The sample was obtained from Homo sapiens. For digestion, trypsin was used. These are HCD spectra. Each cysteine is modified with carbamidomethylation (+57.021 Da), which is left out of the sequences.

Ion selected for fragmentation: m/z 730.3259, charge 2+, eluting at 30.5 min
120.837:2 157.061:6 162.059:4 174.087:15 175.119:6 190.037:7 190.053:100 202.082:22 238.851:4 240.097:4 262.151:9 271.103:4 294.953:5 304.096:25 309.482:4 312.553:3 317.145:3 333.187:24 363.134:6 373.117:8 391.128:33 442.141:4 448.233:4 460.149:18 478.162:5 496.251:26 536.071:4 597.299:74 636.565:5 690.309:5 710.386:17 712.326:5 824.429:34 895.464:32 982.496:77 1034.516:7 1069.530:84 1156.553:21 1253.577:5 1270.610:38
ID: (ac)-M(ox)NSSSANITYASR
Confidence: high
Modifications: acetylation on the N-terminus and oxidation on M1; Monoisotopic mass: 1458.6409 Da; Matched intensity: 91%; Cleavages seen: 12 of 12; Protein: Aryl hydrocarbon receptor (AHR, P35869); Protein positions: 1-13; Residues the ladder does not order: none
Assigned peaks: 175.12: y1; 262.15: y2; 333.19: y3; 496.25: y4; 597.30: y5; 710.39: y6; 824.43: y7; 895.46: y8; 448.23: y8^2+; 982.50: y9; 1069.53: y10; 1156.55: y11; 1270.61: y12; 190.05: b1; 304.10: b2; 391.13: b3; 478.16: b4; 1253.58: y12-NH3; 240.10: b2-CH4SO; 373.12: b3-H2O; 460.15: b4-H2O; 162.06: a1; 363.13: a3; 174.09: NS-CO internal; 202.08: NS internal